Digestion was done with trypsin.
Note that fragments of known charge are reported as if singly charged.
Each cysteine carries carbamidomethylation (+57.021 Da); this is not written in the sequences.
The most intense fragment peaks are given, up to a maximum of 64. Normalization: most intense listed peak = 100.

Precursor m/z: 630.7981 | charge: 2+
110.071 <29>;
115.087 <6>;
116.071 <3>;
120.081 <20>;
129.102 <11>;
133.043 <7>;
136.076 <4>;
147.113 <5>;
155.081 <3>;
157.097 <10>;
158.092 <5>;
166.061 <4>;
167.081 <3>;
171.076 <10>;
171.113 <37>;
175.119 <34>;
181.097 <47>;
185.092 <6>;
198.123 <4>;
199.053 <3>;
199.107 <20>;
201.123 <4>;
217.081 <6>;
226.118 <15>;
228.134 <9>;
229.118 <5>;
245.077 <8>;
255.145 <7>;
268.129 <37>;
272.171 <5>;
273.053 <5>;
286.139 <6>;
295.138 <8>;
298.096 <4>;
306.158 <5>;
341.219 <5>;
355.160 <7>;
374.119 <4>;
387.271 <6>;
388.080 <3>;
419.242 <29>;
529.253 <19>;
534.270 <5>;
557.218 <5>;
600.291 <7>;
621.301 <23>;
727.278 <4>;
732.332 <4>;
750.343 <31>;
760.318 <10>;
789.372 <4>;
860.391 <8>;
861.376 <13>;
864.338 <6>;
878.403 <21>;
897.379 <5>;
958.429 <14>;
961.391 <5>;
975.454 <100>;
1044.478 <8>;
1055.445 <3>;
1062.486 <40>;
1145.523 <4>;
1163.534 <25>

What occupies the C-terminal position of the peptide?
Arginine (R)

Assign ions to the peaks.
int. SP-CO = 157.097 | y1-NH3 = 158.092 | int. SP-H2O = 167.081 | a2 = 171.113 | y1 = 175.119 | b2-H2O = 181.097 | int. SP = 185.092 | int. PQ-CO = 198.123 | b2 = 199.107 | int. DL-CO = 201.123 | int. ES = 217.081 | int. PQ = 226.118 | int. DL = 229.118 | b3-H2O = 268.129 | b3 = 286.139 | y2 = 306.158 | int. PQE = 355.160 | y3 = 419.242 | y4 = 534.270 | int. PQESD = 557.218 | y5 = 621.301 | y6-H2O = 732.332 | y6 = 750.343 | y7-H2O = 860.391 | y7-NH3 = 861.376 | y7 = 878.403 | y8-NH3 = 958.429 | y8 = 975.454 | y9-H2O = 1044.478 | y9 = 1062.486 | y10-H2O = 1145.523 | y10 = 1163.534

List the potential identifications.
* PTSPQESDLMR: firm, 99%

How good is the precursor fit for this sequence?
Using the theoretical m/z of 630.7981, one obtains an error of 0.0 ppm.

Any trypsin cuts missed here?
None.

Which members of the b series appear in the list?
b2 and b3.